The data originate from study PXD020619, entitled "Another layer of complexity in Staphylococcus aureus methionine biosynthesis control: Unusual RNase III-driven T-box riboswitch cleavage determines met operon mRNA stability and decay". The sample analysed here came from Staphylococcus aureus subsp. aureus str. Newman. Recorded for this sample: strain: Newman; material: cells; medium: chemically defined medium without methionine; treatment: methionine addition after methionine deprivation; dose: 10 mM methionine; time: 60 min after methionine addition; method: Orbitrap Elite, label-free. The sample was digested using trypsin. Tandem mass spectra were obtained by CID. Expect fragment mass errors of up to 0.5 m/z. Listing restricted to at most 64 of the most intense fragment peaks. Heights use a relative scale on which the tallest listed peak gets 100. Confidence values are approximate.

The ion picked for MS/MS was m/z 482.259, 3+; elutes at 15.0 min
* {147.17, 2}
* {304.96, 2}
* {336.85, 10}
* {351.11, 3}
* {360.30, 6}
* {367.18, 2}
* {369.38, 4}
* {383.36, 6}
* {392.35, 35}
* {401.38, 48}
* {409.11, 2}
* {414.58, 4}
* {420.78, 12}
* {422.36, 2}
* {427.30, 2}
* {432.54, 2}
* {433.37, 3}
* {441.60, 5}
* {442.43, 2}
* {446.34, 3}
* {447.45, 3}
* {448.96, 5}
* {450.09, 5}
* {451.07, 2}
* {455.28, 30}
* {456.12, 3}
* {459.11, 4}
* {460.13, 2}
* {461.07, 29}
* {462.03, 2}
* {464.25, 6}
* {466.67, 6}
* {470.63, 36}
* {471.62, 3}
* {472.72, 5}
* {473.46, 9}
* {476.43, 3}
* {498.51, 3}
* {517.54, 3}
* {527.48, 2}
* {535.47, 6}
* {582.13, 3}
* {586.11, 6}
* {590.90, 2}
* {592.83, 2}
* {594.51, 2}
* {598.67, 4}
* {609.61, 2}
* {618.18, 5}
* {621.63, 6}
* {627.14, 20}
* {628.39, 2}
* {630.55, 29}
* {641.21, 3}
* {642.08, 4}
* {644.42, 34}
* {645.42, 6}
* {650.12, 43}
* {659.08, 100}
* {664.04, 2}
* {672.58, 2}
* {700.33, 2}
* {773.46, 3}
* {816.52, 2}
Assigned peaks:
ion	m/z
y5++	336.85
y6-H2O++	392.35
y6++	401.38
y10+++	420.78
y3+	422.36
y4+	535.47
y10++	630.55
b6+	644.42
b6+ isotope	645.42
b11++	650.12
y11++	659.08
b7+	773.46
Possible sequences:
1. KGPFVDEHLM[Oxidation]KK: firm, 99%
PTMs: oxidation on M10
Chemical formula: C65H105N17O18S
Calculated mass: 1443.7544 Da
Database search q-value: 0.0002
Neutral mass: 1443.755 Da